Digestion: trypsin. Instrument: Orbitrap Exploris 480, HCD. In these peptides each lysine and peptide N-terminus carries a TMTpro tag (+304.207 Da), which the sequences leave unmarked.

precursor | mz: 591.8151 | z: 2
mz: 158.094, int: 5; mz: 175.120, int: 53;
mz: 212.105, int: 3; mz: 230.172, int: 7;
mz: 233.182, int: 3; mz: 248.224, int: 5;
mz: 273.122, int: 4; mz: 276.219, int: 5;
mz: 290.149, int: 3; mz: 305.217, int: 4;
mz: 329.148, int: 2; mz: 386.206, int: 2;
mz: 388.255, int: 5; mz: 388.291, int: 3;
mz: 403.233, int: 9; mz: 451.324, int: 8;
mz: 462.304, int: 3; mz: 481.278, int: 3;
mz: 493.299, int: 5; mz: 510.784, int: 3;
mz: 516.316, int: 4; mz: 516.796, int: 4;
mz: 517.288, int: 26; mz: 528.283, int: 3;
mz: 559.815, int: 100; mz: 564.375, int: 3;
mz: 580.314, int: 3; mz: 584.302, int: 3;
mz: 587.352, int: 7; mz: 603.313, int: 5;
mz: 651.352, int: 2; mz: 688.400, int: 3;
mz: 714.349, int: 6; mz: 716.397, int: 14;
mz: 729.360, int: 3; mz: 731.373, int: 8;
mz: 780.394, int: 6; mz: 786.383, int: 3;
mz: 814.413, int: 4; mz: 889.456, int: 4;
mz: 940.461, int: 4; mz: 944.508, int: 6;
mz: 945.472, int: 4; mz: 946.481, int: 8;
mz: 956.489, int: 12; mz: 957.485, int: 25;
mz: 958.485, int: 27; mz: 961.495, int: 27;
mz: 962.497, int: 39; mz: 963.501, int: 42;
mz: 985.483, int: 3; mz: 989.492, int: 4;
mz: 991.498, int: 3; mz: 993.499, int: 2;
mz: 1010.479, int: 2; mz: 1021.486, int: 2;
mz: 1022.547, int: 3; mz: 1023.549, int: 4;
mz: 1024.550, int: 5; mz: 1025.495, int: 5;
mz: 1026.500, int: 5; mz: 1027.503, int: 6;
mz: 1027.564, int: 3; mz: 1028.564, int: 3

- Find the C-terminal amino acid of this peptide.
  Arginine (R).

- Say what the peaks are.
  175.120 is y1, 290.149 is y2, 403.233 is y3, 603.313 is y5, 731.373 is y6, 580.314 is b2, 651.352 is b3, 780.394 is b4, 158.094 is y1-17, 273.122 is y2-17, 386.206 is y3-17, 714.349 is y6-17, 516.316 is b2-64, 587.352 is b3-64, 716.397 is b4-64, 944.508 is b6-64, 559.815 is parent-64^2, 305.217 is intact tag

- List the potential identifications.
  M(ox)QAEIDR
Assignment confidence: 99%